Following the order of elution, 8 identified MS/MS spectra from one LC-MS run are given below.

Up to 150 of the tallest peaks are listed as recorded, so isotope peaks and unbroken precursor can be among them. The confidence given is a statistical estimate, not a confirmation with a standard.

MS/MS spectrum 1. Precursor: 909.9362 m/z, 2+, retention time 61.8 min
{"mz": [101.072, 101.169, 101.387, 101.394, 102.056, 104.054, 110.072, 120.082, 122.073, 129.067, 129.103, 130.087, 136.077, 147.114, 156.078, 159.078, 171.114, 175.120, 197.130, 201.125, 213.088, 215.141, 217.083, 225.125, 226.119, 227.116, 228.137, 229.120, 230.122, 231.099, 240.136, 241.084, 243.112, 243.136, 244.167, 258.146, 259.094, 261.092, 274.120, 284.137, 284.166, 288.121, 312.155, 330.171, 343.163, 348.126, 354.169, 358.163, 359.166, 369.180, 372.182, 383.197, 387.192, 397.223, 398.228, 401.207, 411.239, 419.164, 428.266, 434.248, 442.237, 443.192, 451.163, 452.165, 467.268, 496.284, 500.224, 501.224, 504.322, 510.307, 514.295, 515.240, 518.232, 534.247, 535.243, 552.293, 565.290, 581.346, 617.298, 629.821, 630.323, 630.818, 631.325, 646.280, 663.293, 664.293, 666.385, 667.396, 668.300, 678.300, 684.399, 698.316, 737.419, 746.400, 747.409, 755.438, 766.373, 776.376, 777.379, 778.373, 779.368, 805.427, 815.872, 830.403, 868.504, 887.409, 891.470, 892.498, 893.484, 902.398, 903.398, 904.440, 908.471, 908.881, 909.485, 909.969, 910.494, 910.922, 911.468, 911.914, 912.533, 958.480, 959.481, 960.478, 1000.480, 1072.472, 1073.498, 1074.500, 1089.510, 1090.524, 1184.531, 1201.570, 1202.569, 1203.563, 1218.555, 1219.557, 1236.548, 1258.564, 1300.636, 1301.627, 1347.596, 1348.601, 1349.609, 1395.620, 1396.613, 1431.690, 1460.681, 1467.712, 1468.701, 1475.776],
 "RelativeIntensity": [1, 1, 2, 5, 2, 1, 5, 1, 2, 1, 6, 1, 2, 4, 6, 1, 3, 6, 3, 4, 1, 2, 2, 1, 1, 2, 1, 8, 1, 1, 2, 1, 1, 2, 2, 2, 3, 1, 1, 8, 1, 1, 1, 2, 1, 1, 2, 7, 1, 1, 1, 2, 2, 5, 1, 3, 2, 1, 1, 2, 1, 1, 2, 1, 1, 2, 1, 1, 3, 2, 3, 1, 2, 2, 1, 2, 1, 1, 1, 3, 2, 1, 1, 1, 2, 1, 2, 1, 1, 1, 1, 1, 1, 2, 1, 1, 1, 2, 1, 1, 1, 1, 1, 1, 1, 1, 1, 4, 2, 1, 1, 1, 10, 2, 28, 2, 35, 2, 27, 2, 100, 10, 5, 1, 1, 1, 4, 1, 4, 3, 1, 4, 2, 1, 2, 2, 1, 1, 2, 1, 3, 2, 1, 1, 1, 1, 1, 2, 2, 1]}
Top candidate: VASEMVQDPDYSIAHR selected as M+1, probability 99%
PTMs: none | Matched intensity: 14% | Precursor neutral mass: 1817.858 Da (M+1 peak) | Order not fixed by the main ion series: V1-A2, P9-D10, Y11-H15
Ion assignments:
101.072 immonium Q
102.056 immonium E
104.054 immonium M
110.072 immonium H
136.077 immonium Y
171.114 b2+
175.120 y1+
240.136 b3-H2O+
258.146 b3+
369.180 b4-H2O+
387.192 b4+
500.224 b5-H2O+
501.224 b5-H2O+ isotope
518.232 b5+
617.298 b6+
746.400 y6+
747.409 y6+ isotope
815.872 y14-NH3++
958.480 y8+
959.481 y8+ isotope
960.478 y8+ 2nd isotope
1072.472 b10+
1073.498 y9+
1074.500 y9+ isotope
1184.531 y10-NH3+
1201.570 y10+
1202.569 y10+ isotope
1203.563 y10+ 2nd isotope
1300.636 y11+

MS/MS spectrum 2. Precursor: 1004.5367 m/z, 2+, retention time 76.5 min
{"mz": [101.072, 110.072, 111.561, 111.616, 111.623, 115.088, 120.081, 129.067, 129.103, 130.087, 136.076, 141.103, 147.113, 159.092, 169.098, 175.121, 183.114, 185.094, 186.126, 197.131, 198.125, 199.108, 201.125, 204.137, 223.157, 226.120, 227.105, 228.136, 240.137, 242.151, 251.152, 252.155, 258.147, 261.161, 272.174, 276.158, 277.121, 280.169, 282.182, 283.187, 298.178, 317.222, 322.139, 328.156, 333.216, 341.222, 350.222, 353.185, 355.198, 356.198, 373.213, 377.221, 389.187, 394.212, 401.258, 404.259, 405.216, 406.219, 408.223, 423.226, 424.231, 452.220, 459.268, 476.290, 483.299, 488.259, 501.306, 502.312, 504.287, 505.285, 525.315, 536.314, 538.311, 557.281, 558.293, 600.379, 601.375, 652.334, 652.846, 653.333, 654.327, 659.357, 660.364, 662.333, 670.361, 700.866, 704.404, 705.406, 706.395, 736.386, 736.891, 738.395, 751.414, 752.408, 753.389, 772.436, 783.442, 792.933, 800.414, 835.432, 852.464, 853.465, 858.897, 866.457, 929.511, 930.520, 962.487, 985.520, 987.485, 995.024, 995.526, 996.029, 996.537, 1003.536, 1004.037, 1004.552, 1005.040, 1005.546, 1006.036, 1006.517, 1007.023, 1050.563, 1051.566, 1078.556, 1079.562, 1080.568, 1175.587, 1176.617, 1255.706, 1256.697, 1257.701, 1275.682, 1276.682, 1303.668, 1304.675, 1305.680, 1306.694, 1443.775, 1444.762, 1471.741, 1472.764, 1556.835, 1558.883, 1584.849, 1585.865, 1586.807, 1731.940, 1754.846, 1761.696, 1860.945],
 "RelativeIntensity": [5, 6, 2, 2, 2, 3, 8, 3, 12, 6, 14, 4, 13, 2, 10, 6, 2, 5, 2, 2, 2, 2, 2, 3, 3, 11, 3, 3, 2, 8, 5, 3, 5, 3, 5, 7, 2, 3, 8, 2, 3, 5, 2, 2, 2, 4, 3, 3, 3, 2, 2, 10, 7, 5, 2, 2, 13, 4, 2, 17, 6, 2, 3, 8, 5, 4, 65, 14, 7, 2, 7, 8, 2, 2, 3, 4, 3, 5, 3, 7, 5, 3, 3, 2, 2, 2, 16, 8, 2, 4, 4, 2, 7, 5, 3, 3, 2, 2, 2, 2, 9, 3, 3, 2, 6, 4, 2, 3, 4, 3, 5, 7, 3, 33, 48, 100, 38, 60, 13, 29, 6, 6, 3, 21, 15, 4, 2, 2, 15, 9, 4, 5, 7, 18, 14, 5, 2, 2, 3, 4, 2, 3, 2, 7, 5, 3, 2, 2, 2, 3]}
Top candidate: RPSLAPETPEPQPAIFEK selected as M+1, probability 99%
PTMs: none | Matched intensity: 37% | Precursor neutral mass: 2007.059 Da (M+1 peak) | Order not fixed by the main ion series: R1-A5, P6-E7, P9-E10, P11-Q12
Ion assignments:
101.072 immonium Q
120.081 immonium F
129.103 y1-H2O+
130.087 y1-NH3+
147.113 y1+
258.147 y2-H2O+
276.158 y2+
280.169 internal PSL-H2O
282.182 internal LAP
283.187 internal LAP isotope
298.178 internal PSL
394.212 internal PQPA
405.216 y3-H2O+
406.219 y3-H2O+ isotope
423.226 y3+
424.231 y3+ isotope
525.315 b5+
536.314 y4+
558.293 internal PAIFE
652.334 b12++
700.866 b13++
704.404 y6+
705.406 y6+ isotope
736.386 b14++
736.891 b14++ isotope
751.414 b7+
792.933 b15++
835.432 b8-NH3+
852.464 b8+
853.465 b8+ isotope
866.457 b16++
929.511 y8+
930.520 y8+ isotope
995.024 parent-H2O++
995.526 parent-H2O++ isotope
996.029 parent-H2O++ 2nd isotope
996.537 parent-H2O++ 3rd isotope
1004.037 parent++
1050.563 a10+
1051.566 a10+ isotope
1078.556 b10+
1079.562 b10+ isotope
1080.568 b10+ 2nd isotope
1275.682 a12+
1276.682 a12+ isotope
1303.668 b12+
1304.675 b12+ isotope
1305.680 b12+ 2nd isotope
1443.775 a14+
1471.741 b14+
1584.849 b15+
1585.865 b15+ isotope
1731.940 b16+
1860.945 b17+

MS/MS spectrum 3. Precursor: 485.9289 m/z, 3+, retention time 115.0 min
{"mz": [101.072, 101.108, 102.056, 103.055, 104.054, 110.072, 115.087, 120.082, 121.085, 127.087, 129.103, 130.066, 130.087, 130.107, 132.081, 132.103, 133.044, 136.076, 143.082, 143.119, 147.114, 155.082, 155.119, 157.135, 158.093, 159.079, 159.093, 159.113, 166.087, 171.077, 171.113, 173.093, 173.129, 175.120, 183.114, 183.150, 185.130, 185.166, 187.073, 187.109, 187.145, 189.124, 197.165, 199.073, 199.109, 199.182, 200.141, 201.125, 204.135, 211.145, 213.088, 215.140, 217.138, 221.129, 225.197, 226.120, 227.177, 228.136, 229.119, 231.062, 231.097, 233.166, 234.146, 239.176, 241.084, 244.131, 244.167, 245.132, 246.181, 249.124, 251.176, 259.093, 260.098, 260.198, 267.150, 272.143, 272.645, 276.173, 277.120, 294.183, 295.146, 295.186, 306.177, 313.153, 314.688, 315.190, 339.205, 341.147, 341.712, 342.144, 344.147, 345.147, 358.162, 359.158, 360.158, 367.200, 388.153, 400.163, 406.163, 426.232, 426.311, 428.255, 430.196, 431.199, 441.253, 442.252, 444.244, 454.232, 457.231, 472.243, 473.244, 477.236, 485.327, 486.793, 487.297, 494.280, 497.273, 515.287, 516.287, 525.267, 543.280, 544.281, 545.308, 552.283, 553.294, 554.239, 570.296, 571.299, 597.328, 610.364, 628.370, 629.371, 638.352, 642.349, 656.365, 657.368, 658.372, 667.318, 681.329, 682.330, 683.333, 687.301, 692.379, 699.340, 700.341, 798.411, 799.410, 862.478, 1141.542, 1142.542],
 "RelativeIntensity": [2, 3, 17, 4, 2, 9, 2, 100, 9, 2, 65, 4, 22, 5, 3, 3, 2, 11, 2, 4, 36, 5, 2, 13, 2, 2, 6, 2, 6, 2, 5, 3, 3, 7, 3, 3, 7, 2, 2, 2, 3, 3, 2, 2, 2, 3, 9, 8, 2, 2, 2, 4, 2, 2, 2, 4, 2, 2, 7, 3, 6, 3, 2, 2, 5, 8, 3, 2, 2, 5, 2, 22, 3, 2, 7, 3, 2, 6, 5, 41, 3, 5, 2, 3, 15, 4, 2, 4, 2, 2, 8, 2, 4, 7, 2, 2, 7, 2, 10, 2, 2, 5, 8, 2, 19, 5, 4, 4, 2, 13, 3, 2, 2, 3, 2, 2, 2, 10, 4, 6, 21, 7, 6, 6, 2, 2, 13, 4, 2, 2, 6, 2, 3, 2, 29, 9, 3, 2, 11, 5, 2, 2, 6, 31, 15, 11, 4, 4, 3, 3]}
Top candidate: LAKDDLVEEFFK selected as M+2, probability 99%
PTMs: none | Matched intensity: 74% | Precursor neutral mass: 1454.765 Da (M+2 peak) | Order not fixed by the main ion series: L1-A2
Ion assignments:
101.108 immonium K
102.056 immonium E
120.082 immonium F
121.085 immonium F isotope
129.103 y1-H2O+
130.087 y1-NH3+
130.107 y1-H2O+ isotope
147.114 y1+
157.135 a2+
185.130 b2+
200.141 internal AK
201.125 internal DL-CO
221.129 y3++
229.119 internal DL
231.062 internal DD
231.097 internal EE-CO
241.084 internal EE-H2O
244.131 internal KD
245.132 internal KD isotope
249.124 internal EF-CO
259.093 internal EE
260.098 internal EE isotope
267.150 internal FF-CO
272.143 b5++
272.645 b5++ isotope
276.173 y2-H2O+
277.120 internal EF
294.183 y2+
295.146 internal FF
295.186 y2+ isotope
344.147 internal DDL
345.147 internal DDL isotope
358.162 internal VEE
359.158 internal KDD
360.158 internal KDD isotope
388.153 internal EEF-H2O
406.163 internal EEF
428.255 b4+
430.196 internal AKDD
431.199 internal AKDD isotope
441.253 y3+
442.252 y3+ isotope
457.231 internal DLVE
472.243 internal KDDL
473.244 internal KDDL isotope
515.287 a5+
516.287 a5+ isotope
525.267 b5-H2O+
543.280 b5+
544.281 b5+ isotope
552.283 y4-H2O+
570.296 y4+
571.299 y4+ isotope
628.370 a6+
629.371 a6+ isotope
638.352 b6-H2O+
656.365 b6+
657.368 b6+ isotope
658.372 b6+ 2nd isotope
681.329 y5-H2O+
682.330 y5-H2O+ isotope
683.333 y5-H2O+ 2nd isotope
699.340 y5+
700.341 y5+ isotope
798.411 y6+
799.410 y6+ isotope
1141.542 y9+
1142.542 y9+ isotope

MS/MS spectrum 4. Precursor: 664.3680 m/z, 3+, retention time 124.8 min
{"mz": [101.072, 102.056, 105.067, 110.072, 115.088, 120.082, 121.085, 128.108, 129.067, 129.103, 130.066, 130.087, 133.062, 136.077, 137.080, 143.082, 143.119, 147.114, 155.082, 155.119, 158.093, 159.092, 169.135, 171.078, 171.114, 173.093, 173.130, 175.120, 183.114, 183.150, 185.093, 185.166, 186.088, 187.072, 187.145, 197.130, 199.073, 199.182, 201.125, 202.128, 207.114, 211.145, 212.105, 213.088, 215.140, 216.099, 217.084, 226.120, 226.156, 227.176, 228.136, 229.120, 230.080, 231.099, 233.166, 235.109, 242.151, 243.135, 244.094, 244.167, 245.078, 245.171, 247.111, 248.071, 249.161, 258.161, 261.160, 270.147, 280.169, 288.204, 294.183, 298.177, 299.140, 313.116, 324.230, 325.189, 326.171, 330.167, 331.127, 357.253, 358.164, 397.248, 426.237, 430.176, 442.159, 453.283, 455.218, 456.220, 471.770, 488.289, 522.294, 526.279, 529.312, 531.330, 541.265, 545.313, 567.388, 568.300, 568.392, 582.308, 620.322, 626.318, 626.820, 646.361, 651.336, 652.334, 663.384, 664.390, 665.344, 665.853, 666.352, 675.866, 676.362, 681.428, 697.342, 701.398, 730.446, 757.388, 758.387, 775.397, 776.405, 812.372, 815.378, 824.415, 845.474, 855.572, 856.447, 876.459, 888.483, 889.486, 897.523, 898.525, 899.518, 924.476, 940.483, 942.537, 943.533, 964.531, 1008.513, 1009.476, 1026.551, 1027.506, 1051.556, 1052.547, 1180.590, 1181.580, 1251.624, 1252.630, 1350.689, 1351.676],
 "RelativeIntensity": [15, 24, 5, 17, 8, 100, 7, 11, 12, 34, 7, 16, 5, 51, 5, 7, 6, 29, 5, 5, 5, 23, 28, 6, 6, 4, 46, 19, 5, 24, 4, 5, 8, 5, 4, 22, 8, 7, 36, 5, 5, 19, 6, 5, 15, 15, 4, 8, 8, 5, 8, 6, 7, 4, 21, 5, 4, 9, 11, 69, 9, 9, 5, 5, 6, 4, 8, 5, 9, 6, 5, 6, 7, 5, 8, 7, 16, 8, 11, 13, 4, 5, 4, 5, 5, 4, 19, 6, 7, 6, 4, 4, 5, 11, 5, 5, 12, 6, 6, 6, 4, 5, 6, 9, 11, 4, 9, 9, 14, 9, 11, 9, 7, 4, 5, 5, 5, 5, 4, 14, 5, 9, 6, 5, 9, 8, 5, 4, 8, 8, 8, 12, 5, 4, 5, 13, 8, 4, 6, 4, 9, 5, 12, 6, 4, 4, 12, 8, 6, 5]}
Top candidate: VTPVPLDEIEDTNPIIPK selected as M+1, probability 90%
PTMs: none | Matched intensity: 31% | Precursor neutral mass: 1990.082 Da (M+1 peak) | Order not fixed by the main ion series: V1-T2, P5-I9, E10-T12, P14-I15
Ion assignments:
102.056 immonium E
129.103 y1-H2O+
130.087 y1-NH3+
147.114 y1+
173.130 a2+
183.114 b2-H2O+
201.125 b2+
202.128 b2+ isotope
226.156 y2-H2O+
244.167 y2+
245.171 y2+ isotope
280.169 b3-H2O+
294.183 internal PVP
298.177 b3+
313.116 internal DTN-H2O
324.230 internal PII
325.189 internal NPI
326.171 internal PLD
331.127 internal DTN
357.253 y3+
358.164 internal LDE
397.248 b4+
426.237 internal TNPI
455.218 internal PLDE
456.220 internal PLDE isotope
522.294 internal PVPLD
567.388 y5+
568.300 internal PLDEI
568.392 y5+ isotope
651.336 internal PVPLDE
652.334 internal PVPLDE isotope
681.428 y6+
697.342 internal PLDEIE
964.531 b9+
1026.551 y9+

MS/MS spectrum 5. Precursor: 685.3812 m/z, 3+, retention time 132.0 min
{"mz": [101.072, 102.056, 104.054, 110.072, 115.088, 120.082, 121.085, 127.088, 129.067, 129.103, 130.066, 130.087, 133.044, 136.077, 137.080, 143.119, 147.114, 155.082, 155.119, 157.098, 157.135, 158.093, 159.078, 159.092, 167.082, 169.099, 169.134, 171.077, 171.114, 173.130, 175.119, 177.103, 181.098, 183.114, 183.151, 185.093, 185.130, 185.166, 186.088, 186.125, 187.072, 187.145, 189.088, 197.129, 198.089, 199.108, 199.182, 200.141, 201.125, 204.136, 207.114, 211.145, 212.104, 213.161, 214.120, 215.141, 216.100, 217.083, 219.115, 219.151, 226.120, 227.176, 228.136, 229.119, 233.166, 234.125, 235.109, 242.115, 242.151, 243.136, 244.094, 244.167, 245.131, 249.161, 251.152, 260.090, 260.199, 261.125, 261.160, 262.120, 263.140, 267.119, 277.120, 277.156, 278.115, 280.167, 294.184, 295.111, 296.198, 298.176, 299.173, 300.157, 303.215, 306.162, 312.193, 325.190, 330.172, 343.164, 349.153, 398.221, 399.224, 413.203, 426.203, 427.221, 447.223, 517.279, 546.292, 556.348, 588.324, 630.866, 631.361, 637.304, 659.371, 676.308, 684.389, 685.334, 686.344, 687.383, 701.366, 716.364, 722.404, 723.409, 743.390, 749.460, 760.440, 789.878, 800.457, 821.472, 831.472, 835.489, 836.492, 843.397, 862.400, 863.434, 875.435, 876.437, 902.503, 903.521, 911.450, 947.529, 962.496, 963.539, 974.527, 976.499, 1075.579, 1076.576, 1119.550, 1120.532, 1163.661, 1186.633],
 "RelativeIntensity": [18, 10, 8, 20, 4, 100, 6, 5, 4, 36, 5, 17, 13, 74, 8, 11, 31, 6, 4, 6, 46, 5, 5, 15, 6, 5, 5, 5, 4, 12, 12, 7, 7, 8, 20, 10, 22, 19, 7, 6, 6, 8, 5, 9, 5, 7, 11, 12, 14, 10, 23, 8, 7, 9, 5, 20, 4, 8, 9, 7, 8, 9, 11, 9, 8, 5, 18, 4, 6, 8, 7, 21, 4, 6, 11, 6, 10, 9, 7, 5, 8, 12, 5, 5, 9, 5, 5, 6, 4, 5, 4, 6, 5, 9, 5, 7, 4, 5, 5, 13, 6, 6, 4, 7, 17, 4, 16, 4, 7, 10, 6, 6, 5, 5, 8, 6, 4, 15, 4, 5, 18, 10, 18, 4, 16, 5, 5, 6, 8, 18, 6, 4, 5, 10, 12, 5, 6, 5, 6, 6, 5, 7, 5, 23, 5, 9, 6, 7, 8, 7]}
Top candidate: LHFPGGILVGC[Carbamidomethyl]AAGFVNVPK selected as M+1, probability 99%
PTMs: carbamidomethylation on C11 | Matched intensity: 25% | Precursor neutral mass: 2053.122 Da (M+1 peak) | Order not fixed by the main ion series: L1-H2, P4-I7, V9-A12, G14-F15, V16-V18
Ion assignments:
110.072 immonium H
120.082 immonium F
121.085 immonium F isotope
129.103 y1-H2O+
130.087 y1-NH3+
133.044 immonium C(cam)
147.114 y1+
212.104 internal PGG
228.136 internal GGI
244.167 y2+
251.152 b2+
325.190 internal PGGI
398.221 b3+
399.224 b3+ isotope
556.348 y5+
722.404 b7+
723.409 b7+ isotope
760.440 y7+
831.472 y8+
835.489 b8+
836.492 b8+ isotope

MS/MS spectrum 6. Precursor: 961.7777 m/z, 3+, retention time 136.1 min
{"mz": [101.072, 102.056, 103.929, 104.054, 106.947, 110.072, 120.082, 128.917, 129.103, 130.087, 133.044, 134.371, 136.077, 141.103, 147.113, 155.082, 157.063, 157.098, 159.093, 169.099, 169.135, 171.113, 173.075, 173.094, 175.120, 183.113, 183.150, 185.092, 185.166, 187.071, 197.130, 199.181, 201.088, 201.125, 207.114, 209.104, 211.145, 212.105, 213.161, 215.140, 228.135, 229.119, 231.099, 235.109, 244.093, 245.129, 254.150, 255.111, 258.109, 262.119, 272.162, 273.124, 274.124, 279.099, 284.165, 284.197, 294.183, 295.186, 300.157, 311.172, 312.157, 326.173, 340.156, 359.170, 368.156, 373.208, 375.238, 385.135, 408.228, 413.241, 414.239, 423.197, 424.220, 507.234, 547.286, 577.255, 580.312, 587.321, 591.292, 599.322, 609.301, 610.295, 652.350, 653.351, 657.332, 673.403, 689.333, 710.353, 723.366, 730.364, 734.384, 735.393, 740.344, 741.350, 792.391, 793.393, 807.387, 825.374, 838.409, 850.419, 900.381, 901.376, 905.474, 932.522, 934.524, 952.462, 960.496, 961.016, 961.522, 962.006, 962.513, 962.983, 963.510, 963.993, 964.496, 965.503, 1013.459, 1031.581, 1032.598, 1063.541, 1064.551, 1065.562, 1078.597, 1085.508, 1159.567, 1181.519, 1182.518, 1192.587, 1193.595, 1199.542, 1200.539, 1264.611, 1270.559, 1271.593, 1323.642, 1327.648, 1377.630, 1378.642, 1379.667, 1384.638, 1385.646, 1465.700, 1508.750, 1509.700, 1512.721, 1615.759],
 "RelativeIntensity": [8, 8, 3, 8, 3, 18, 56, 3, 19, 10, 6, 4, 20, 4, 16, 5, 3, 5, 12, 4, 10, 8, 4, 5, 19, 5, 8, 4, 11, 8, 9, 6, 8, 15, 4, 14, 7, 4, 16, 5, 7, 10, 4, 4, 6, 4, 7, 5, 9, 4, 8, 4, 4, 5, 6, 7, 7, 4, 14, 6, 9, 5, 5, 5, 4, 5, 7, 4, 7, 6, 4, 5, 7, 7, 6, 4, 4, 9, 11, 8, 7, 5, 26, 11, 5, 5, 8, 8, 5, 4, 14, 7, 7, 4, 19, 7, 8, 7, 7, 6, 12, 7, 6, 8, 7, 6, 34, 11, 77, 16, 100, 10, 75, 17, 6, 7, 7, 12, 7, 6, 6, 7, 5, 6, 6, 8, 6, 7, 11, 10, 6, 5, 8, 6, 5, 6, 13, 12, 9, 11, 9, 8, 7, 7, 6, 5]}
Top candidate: AHVDSVMC[Carbamidomethyl]LGEAFSPVDNNGEPFNFK selected as M+2, probability 99%
PTMs: carbamidomethylation on C8 | Matched intensity: 28% | Precursor neutral mass: 2882.311 Da (M+2 peak) | Order not fixed by the main ion series: A1-H2, V3-D4, S5-V6, G10-E11, F13-S14, P15-V16, D17-N18, G20-E21, P22-F23
Ion assignments:
102.056 immonium E
104.054 immonium M
110.072 immonium H
120.082 immonium F
129.103 y1-H2O+
130.087 y1-NH3+
133.044 immonium C(cam)
147.113 y1+
209.104 b2+
212.105 b4++
258.109 internal GEA
284.165 internal SPV
294.183 y2+
300.157 internal LGE
312.157 internal PVD
359.170 internal PFN
408.228 y3+
423.197 b4+
507.234 b9++
591.292 b6-H2O+
609.301 b6+
652.350 y5+
653.351 y5+ isotope
689.333 y12++
740.344 b7+
741.350 b7+ isotope
838.409 y7+
900.381 b8+
952.462 y8+
1013.459 b9+
1181.519 y10+
1182.518 y10+ isotope
1199.542 b11+
1200.539 b11+ isotope
1270.559 b12+
1377.630 y12+
1378.642 y12+ isotope

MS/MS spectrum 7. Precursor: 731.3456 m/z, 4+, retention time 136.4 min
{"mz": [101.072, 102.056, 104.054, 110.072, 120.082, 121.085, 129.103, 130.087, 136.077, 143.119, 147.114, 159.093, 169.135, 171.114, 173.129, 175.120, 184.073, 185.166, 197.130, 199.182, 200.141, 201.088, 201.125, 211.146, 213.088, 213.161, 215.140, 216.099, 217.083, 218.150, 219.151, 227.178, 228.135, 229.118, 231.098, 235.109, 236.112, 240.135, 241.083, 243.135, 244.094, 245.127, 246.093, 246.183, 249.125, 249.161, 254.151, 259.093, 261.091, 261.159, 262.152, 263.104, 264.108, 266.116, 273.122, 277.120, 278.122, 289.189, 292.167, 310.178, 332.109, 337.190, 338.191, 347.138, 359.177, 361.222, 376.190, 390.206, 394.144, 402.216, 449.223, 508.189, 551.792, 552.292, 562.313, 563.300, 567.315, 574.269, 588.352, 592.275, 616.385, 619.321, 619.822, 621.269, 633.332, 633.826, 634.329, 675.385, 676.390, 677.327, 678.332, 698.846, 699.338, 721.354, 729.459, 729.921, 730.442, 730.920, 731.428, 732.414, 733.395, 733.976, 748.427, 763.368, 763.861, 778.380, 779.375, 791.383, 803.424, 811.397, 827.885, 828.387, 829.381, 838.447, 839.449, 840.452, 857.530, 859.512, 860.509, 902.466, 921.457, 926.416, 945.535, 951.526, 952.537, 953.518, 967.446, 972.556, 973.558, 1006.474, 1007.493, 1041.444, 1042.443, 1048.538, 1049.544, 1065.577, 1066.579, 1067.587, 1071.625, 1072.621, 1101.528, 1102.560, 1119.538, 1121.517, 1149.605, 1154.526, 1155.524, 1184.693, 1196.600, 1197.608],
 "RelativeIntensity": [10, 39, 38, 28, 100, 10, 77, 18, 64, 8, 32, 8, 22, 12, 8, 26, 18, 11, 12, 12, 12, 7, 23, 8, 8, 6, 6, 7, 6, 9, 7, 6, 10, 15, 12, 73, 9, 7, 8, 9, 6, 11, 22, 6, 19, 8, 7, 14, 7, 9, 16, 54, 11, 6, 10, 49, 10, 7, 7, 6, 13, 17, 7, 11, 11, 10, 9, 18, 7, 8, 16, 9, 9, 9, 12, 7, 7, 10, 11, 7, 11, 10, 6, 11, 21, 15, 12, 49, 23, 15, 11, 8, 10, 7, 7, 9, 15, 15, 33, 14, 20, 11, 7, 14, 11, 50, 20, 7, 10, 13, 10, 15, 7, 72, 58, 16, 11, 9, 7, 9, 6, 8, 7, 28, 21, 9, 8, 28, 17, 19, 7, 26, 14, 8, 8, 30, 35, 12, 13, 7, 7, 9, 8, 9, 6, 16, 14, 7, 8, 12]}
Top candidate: KYIFGGHVAEYMEELLDDDEEKYK selected as M+1, probability 90%
PTMs: none | Matched intensity: 26% | Precursor neutral mass: 2921.353 Da (M+1 peak) | Order not fixed by the main ion series: K1-Y2, I3-H7, V8-E10, D19-E20, E21-K22
Ion assignments:
102.056 immonium E
104.054 immonium M
110.072 immonium H
120.082 immonium F
121.085 immonium F isotope
129.103 y1-H2O+
130.087 y1-NH3+
136.077 immonium Y
147.114 y1+
292.167 b2+
310.178 y2+
402.216 b7++
551.792 b10++
552.292 b10++ isotope
567.315 y4+
633.332 b11++
698.846 b12++
763.368 b13++
803.424 b7+
811.397 y6+
827.885 b14++
828.387 b14++ isotope
926.416 y7+
1041.444 y8+
1042.443 y8+ isotope
1102.560 b10+
1154.526 y9+
1155.524 y9+ isotope

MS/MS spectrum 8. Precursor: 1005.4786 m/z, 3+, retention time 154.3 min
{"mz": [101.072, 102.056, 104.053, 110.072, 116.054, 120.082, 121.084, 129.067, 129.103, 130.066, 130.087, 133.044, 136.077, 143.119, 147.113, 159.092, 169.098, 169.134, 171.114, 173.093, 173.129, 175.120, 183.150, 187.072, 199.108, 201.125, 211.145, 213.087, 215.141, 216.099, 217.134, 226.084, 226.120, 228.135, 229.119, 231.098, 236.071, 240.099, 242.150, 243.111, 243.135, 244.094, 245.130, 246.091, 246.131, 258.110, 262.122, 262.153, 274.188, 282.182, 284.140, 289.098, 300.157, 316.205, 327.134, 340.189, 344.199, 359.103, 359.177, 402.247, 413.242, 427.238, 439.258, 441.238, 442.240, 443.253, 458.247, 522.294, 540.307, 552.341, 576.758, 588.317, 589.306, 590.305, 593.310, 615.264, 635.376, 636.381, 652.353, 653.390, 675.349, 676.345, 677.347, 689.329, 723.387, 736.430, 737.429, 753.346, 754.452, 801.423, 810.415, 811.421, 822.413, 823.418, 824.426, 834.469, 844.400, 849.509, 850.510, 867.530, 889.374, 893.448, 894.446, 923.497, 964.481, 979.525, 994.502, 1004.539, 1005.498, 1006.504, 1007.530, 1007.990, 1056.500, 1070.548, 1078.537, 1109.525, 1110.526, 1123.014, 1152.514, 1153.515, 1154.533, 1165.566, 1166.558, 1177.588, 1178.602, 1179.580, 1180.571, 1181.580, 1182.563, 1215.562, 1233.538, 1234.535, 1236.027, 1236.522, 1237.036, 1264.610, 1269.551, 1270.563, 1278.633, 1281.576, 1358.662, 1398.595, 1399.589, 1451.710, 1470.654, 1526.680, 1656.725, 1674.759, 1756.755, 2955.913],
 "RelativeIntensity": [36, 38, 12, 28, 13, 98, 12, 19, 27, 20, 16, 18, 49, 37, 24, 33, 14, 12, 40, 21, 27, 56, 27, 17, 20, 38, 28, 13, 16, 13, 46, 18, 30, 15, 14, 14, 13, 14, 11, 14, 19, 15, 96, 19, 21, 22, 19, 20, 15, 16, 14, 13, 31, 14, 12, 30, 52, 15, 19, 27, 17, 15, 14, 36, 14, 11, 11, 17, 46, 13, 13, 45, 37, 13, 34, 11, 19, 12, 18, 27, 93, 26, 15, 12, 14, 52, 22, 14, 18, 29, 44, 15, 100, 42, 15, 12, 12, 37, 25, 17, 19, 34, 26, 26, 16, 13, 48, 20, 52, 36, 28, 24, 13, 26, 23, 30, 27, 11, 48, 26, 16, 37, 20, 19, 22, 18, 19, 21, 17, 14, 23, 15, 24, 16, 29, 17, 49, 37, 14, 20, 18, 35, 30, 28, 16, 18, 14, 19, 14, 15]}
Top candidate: TPIEVLTIFNETEQEC[Carbamidomethyl]DTAFSGEQVR selected as M+1, probability 85%; or TPIEVLTIFN[Deamidated]ETEQEC[Carbamidomethyl]DTAFSGEQVR, probability 10%
A deamidated peptide is hard to tell from a heavier isotope of the unmodified one.
PTMs: carbamidomethylation on C16 | Matched intensity: 38% | Precursor neutral mass: 3013.414 Da (M+1 peak) | Order not fixed by the main ion series: T1-P2, I3-E4, F9-E11, T12-E13, G22-E23
Ion assignments (first sequence):
101.072 immonium Q
102.056 immonium E
120.082 immonium F
121.084 immonium F isotope
133.044 immonium C(cam)
171.114 a2+
175.120 y1+
199.108 b2+
274.188 y2+
340.189 internal PIE
402.247 y3+
413.242 a4+
439.258 internal PIEV
441.238 b4+
442.240 b4+ isotope
443.253 internal EVLT
522.294 b5-H2O+
540.307 b5+
552.341 internal PIEVL
588.317 y5+
635.376 b6-H2O+
636.381 b6-H2O+ isotope
653.390 b6+
675.349 y6+
736.430 b7-H2O+
737.429 b7-H2O+ isotope
754.452 b7+
822.413 y7+
823.418 y7+ isotope
824.426 y7+ 2nd isotope
849.509 b8-H2O+
850.510 b8-H2O+ isotope
867.530 b8+
893.448 y8+
894.446 y8+ isotope
994.502 y9+
1109.525 y10+
1110.526 y10+ isotope
1269.551 y11+
1270.563 y11+ isotope
1398.595 y12+
1399.589 y12+ isotope
1526.680 y13+
1756.755 y15+

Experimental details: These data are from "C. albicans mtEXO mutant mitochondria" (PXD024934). The sample was taken from Candida albicans. Recorded for this sample: material: isolated mitochondria; extract: FASP trypsin digest. Proteins were proteolysed with trypsin. Fragmentation: HCD; instrument: LTQ Orbitrap Elite.